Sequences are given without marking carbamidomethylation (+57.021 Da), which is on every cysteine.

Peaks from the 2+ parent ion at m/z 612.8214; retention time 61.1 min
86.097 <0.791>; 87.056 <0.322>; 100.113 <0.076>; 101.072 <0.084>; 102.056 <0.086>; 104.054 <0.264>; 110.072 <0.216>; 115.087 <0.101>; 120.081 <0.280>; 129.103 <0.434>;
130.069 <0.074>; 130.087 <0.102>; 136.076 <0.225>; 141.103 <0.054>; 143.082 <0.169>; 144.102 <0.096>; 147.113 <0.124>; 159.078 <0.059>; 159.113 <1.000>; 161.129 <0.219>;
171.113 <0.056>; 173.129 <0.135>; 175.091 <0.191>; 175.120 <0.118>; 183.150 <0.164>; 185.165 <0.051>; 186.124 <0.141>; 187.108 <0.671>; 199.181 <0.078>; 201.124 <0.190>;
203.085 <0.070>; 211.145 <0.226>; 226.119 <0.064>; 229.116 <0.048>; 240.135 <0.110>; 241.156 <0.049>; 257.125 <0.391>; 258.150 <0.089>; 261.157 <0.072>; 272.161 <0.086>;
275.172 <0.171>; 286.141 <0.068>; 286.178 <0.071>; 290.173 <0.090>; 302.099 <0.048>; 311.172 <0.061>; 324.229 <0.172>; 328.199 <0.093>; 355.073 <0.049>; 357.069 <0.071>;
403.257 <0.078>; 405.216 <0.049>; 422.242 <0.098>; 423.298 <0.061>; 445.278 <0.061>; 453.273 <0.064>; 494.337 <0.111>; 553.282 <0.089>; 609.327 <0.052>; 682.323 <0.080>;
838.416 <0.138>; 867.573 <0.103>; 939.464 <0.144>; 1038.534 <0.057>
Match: unidentified

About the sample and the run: Species listed for the study: Candidatus Kuenenia stuttgartensis and Candidatus Brocadia sapporoensis. The sample: material: enrichment culture biomass. For digestion, trypsin was used. Acquired on Q Exactive with HCD.